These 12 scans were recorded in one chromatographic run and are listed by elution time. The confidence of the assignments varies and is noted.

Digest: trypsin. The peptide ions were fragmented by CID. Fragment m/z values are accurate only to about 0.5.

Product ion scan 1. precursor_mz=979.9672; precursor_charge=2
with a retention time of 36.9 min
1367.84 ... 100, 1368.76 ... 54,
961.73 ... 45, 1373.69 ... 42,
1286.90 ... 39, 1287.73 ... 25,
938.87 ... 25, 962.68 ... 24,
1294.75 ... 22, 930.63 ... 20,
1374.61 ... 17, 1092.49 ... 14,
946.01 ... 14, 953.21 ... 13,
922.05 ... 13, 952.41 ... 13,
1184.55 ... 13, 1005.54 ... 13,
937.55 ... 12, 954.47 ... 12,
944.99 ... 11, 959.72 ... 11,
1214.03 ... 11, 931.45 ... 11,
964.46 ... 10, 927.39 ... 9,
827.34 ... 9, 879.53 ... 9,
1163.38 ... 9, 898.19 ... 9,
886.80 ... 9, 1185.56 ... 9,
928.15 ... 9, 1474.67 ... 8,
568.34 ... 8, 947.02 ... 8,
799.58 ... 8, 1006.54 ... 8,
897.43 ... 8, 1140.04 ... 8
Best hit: VSGAVATPIAGAGGGEDGSEEK
Posterior probability: 90%
Molecular formula: C80H131N23O34 | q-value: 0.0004
Annotation:
1373.69  y15
930.63  y21(2+)
1374.61  y15+i
1092.49  y12
964.46  y10
1163.38  y13
1474.67  y16
568.34  b7-H2O

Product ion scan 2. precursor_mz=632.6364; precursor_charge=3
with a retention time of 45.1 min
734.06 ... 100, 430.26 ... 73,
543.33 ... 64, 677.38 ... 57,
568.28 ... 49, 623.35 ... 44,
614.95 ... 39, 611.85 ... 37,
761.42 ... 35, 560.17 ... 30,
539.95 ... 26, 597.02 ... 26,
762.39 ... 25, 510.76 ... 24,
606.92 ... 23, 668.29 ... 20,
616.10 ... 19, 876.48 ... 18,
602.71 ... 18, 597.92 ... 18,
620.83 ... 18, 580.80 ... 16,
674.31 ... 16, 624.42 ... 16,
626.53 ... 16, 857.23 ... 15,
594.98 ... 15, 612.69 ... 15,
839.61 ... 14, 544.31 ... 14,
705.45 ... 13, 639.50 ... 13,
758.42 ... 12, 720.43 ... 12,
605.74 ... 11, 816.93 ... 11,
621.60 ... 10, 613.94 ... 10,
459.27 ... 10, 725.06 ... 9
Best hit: FAHKDEEYDSMLGVVR
Posterior probability: 99%
Molecular formula: C83H126N22O27S | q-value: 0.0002
Annotation:
734.06  b12(2+)
430.26  y4
543.33  y5
677.38  b11(2+)
568.28  b9(2+)
611.85  b10(2+)
761.42  y7
560.17  y14(3+)
510.76  b8(2+)
668.29  b11-H2O(2+)
876.48  y8
674.31  y6
839.61  y14(2+)
544.31  y5+i

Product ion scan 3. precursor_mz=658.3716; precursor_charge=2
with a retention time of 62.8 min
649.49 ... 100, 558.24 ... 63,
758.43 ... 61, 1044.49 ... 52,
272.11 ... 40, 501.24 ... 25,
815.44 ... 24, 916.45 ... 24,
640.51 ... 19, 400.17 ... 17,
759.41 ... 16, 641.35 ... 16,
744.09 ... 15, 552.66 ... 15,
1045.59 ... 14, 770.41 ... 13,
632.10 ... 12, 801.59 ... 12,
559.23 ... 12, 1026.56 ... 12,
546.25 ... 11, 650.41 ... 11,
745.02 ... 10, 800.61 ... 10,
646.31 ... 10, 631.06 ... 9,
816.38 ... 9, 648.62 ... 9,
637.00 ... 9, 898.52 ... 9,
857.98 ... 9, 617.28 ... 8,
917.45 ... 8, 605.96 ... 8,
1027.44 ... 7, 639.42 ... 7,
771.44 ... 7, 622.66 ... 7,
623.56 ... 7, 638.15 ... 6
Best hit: ADVFLLVGTQPR
Posterior probability: 99%
Molecular formula: C60H98N16O17 | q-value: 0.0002
Annotation:
649.49  prec-H2O(2+)
558.24  y5
758.43  b7
1044.49  b10
272.11  y2
501.24  y4
815.44  b8
916.45  b9
400.17  y3
759.41  b7+i
1045.59  b10+i
770.41  y7
559.23  y5+i
1026.56  b10-H2O
546.25  b5
816.38  b8+i
898.52  b9-H2O
917.45  b9+i
639.42  y6-H2O
771.44  y7+i
622.66  y11(2+)

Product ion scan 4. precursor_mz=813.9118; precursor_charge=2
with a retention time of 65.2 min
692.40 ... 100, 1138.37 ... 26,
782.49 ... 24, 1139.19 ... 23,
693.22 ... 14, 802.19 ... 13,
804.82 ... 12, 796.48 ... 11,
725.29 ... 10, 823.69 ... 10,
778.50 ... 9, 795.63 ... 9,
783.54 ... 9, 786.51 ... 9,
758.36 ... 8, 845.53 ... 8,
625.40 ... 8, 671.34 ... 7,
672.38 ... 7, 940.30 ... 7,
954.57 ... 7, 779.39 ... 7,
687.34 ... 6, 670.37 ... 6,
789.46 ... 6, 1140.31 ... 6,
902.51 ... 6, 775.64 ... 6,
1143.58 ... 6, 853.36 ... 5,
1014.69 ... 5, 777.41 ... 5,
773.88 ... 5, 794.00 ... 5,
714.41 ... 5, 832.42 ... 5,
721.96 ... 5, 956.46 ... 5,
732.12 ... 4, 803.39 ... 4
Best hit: FVVIDLSAGPC[Carbamidomethyl]TYGK
Posterior probability: 90%
Molecular formula: C74H115N17O22S | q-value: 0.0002
Annotation:
782.49  y7
804.82  prec-H2O(2+)
725.29  y6
783.54  y7+i
845.53  b8
940.30  y9
687.34  b6
902.51  b9
853.36  y8

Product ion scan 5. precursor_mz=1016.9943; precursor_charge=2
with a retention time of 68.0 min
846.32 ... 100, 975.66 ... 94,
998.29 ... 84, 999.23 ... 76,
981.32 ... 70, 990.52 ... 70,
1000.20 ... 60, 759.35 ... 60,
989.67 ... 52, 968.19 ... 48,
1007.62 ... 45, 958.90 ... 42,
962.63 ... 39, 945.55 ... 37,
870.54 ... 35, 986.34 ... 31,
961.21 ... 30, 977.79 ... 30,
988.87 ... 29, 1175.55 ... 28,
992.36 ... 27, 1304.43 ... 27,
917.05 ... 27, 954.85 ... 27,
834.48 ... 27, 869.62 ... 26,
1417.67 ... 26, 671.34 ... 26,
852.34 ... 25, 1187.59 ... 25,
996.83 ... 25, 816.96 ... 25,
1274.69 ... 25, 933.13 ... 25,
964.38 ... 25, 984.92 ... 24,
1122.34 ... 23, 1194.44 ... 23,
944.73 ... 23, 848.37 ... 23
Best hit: QFIQVLEDDVSPAEAESR
Posterior probability: 90%
Molecular formula: C87H137N23O33 | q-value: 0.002
Annotation:
846.32  y8
759.35  y7
1007.62  prec-H2O(2+)
945.55  y9
1175.55  y11
1304.43  y12
1417.67  y13
1187.59  b10
1274.69  b11

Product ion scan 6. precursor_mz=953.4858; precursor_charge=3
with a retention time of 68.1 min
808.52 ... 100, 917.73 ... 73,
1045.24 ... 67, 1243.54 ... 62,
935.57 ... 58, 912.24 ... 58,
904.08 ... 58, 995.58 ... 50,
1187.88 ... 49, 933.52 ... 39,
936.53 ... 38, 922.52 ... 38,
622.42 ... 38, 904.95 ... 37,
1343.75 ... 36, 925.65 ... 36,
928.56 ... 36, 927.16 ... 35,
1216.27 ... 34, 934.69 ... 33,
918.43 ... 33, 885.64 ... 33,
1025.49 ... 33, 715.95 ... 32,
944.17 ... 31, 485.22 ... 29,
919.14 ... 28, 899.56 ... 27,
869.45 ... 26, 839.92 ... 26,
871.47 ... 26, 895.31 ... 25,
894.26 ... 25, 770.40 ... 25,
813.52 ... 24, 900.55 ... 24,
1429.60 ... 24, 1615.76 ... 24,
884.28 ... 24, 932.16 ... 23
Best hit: YQERPPLPYVPGSDYAGVVDAVGPGVR
Posterior probability: 90%
Molecular formula: C130H196N34O39 | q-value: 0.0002
Annotation:
808.52  y17(2+)
917.73  b16(2+)
1045.24  b19(2+)
1243.54  b10
995.58  b18(2+)
1187.88  b22(2+)
622.42  b10(2+)
1216.27  b23(2+)
1025.49  y11
485.22  y5
899.56  y26(3+)
869.45  y9
770.40  y8
813.52  y24(3+)
1615.76  y17
884.28  b7

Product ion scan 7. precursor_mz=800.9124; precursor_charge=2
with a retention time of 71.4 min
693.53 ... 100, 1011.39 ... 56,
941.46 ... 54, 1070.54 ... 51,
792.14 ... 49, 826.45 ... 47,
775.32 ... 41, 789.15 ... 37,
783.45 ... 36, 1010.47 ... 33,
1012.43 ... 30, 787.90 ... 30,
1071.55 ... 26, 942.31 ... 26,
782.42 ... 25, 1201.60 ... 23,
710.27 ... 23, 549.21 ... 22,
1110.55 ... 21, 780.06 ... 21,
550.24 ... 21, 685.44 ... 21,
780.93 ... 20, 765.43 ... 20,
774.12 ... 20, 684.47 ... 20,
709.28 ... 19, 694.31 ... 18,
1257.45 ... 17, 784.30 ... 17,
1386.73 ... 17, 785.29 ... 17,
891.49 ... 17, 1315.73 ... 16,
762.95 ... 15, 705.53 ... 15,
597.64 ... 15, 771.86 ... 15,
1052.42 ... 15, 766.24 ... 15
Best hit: TLANMEDPINEILK
Posterior probability: 90%
Molecular formula: C69H117N17O24S | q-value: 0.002
Annotation:
941.46  y8
1070.54  y9
792.14  prec-H2O(2+)
826.45  y7
775.32  b7
1071.55  y9+i
942.31  y8+i
1201.60  y10
1386.73  y12
1315.73  y11

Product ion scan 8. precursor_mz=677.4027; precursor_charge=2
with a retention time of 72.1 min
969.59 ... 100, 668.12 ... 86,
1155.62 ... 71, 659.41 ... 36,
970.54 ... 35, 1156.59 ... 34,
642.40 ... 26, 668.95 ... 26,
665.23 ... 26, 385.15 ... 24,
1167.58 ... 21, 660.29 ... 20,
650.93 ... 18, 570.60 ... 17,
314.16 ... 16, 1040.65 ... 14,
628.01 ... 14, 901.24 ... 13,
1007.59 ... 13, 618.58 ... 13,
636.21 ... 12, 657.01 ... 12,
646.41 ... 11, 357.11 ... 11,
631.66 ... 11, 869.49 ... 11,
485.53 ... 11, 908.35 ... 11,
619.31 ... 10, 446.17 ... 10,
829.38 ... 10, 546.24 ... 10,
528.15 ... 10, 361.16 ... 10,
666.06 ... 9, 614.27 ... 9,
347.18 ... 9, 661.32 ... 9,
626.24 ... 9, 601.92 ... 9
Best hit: VVDAPEILAVISK
Posterior probability: 99%
Molecular formula: C62H108N14O19 | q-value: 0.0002
Annotation:
969.59  y9
668.12  prec-H2O(2+)
1155.62  y11
970.54  y9+i
1156.59  y11+i
385.15  b4
314.16  b3
1040.65  y10
628.01  y12(2+)
1007.59  b10
357.11  a4
485.53  y9(2+)
908.35  b9
446.17  y4
347.18  y3

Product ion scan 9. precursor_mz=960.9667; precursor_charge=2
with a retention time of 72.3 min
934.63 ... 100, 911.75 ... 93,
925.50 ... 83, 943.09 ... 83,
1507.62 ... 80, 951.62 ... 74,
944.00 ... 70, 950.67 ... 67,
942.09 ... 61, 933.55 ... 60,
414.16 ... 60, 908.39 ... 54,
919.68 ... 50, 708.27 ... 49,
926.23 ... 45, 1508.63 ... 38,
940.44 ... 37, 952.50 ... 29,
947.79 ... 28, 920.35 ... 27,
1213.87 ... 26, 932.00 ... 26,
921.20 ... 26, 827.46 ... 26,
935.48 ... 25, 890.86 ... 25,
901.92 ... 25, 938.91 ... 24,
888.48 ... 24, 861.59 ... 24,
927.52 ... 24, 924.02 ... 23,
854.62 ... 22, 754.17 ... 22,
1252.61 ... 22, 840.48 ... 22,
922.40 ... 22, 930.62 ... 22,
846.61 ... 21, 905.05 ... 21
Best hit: MLIDETDEFGNEIPLGK
Posterior probability: 60%
Annotation:
1507.62  b13
951.62  prec-H2O(2+)
414.16  y4
1508.63  b13+i
827.46  y8

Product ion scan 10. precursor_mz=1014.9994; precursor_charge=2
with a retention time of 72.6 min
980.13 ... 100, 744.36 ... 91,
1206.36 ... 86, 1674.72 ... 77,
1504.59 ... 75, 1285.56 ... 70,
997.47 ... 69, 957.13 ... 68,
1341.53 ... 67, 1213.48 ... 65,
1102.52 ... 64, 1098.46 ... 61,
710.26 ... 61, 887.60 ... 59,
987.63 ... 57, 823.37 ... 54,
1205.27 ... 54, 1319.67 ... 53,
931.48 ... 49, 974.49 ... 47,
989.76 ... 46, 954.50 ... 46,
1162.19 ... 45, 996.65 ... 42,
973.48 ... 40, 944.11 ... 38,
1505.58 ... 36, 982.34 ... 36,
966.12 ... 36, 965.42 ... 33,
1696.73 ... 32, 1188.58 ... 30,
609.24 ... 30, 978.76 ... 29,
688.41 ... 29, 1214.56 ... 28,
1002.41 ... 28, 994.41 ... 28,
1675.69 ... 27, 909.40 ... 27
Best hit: AALVGLYQDGSMLTFEGEK
Posterior probability: 99%
Molecular formula: C90H141N21O30S | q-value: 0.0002
Annotation:
1674.72  y15
1504.59  y13
1341.53  y12
1213.48  y11
1098.46  y10
710.26  y6
887.60  y16(2+)
823.37  y7
1319.67  b13
931.48  b9
954.50  y8
944.11  y17(2+)
1505.58  y13+i
1696.73  b16
609.24  y5
688.41  b7
1214.56  y11+i
1675.69  y15+i

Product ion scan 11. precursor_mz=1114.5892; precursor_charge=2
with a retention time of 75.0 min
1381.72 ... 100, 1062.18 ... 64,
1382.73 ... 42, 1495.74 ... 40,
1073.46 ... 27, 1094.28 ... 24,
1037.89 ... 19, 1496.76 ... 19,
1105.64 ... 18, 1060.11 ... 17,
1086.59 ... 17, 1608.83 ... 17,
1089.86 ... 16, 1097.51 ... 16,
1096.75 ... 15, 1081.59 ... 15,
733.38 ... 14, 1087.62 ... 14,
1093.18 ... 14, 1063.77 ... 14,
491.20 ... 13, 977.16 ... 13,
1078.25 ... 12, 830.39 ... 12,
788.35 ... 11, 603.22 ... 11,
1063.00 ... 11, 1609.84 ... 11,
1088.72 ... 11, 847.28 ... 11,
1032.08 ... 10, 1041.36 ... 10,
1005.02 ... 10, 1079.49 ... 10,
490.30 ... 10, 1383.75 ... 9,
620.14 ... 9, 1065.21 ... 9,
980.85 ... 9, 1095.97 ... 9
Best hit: QFC[Carbamidomethyl]AIINPPQSAILAIGSAEK
Posterior probability: 90%
Molecular formula: C99H162N26O30S | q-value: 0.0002
Annotation:
1381.72  y14
1382.73  y14+i
1495.74  y15
1496.76  y15+i
1105.64  prec-H2O(2+)
1608.83  y16
733.38  b6
491.20  y5
977.16  y19(2+)
830.39  b7-NH3
788.35  y8
603.22  b5-NH3
1609.84  y16+i
847.28  b7
1041.36  b9
620.14  b5

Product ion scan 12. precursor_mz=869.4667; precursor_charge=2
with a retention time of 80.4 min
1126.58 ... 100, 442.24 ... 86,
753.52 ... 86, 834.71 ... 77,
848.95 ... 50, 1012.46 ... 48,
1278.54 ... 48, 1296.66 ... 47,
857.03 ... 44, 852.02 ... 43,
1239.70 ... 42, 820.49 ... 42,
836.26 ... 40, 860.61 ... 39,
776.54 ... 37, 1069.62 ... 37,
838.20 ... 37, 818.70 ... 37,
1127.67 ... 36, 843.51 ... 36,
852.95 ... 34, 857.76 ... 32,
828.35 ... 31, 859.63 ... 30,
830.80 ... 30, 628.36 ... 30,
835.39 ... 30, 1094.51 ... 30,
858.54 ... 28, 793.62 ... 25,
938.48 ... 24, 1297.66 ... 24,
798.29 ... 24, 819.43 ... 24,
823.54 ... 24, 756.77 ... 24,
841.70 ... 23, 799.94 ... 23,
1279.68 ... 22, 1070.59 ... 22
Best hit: DGVNLLGGPTWSVPLGR
Posterior probability: 90%
Molecular formula: C78H124N22O23 | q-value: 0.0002
Annotation:
1126.58  y11
442.24  y4
1012.46  y9
1296.66  b13
1239.70  y12
860.61  prec-H2O(2+)
1069.62  y10
1127.67  y11+i
628.36  y6
1297.66  b13+i
823.54  b9
1070.59  y10+i